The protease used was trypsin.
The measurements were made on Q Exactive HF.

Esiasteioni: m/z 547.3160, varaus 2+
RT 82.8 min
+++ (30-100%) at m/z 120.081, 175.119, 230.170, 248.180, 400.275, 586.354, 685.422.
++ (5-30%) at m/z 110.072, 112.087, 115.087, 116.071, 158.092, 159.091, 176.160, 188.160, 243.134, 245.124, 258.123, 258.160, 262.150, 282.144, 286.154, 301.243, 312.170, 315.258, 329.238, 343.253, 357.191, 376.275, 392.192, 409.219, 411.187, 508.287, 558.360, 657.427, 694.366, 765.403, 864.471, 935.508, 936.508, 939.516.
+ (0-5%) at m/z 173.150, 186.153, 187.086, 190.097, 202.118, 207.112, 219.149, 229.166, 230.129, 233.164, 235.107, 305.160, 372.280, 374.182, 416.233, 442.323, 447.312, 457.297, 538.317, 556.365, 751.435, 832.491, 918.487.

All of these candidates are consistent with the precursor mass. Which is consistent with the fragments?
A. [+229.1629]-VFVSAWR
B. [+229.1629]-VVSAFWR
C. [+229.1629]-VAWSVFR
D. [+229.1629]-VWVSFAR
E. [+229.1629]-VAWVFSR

[+229.1629]-VAWVFSR (E).

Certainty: very high, 99%
Fragment annotation:
| m/z | ion |
|---|---|
| 112.087 | Imm-R-NH3 |
| 120.081 | Imm-F |
| 158.092 | y1-NH3 |
| 159.091 | Imm-W |
| 175.119 | y1 |
| 207.112 | internal-FS-CO |
| 230.129 | internal-AW-CO |
| 230.170 | whole tag |
| 235.107 | internal-FS |
| 245.124 | y2-NH3 |
| 258.123 | internal-AW |
| 258.160 | internal-WV-CO |
| 262.150 | y2 |
| 286.154 | internal-WV |
| 301.243 | a1 |
| 329.238 | b1 |
| 357.191 | internal-AWV |
| 372.280 | a2 |
| 392.192 | y3-NH3 |
| 400.275 | b2 |
| 409.219 | y3 |
| 508.287 | y4 |
| 538.317 | precursor-H2O^2+ |
| 558.360 | a3 |
| 586.354 | b3 |
| 657.427 | a4 |
| 685.422 | b4 |
| 694.366 | y5 |
| 765.403 | y6 |
| 832.491 | b5 |